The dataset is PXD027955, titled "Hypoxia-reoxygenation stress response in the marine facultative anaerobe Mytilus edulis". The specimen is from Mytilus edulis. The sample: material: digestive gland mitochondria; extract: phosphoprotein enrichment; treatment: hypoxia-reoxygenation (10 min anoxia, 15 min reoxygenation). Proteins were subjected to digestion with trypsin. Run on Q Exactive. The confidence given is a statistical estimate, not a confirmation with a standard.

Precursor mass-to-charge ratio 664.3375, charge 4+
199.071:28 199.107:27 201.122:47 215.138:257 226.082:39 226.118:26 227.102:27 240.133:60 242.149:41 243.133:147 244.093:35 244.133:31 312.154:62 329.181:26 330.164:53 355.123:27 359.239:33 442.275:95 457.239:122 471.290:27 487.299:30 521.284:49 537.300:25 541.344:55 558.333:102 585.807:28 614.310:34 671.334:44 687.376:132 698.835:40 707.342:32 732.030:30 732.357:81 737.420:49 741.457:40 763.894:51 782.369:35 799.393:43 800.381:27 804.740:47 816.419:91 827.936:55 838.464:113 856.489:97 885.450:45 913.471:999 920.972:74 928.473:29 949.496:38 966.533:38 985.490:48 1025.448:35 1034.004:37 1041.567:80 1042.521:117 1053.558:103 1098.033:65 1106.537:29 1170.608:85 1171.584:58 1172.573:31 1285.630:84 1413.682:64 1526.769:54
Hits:
- LESLQNEADKLQDEKPEEAQAIR, very strong, 99%
PTMs: none | Molecular formula: C111H184N32O43 | Intensity explained: 74% | Bond coverage: 19 of 22 | From protein: Spectrin beta chain (MEDL_33066, A0A8S3SNE2) | Residues: 922-944 | Residues the ladder does not order: L1-E2, A21-R23
Identified fragments: 359.24 [y3], 487.30 [y4], 558.33 [y5], 687.38 [y6], 816.42 [y7], 913.47 [y8], 457.24 [y8²⁺], 1041.57 [y9], 521.28 [y9²⁺], 1170.61 [y10], 585.81 [y10²⁺], 1285.63 [y11], 1413.68 [y12], 707.34 [y12²⁺], 1526.77 [y13], 763.89 [y13²⁺], 827.94 [y14²⁺], 885.45 [y15²⁺], 920.97 [y16²⁺], 614.31 [y16³⁺], 985.49 [y17²⁺], 1042.52 [y18²⁺], 1106.54 [y19²⁺], 804.74 [y21³⁺], 243.13 [b2], 330.16 [b3], 799.39 [y7-NH3], 698.84 [y12-NH3²⁺], 1034.00 [y18-NH3²⁺], 1098.03 [y19-NH3²⁺], 312.15 [b3-H2O], 215.14 [a2], 199.11 [internal PE-CO], 201.12 [internal SL], 226.08 [internal NE-H2O], 227.10 [internal PE], 242.15 [internal LQ], 244.09 [internal NE], 329.18 [internal SLQ]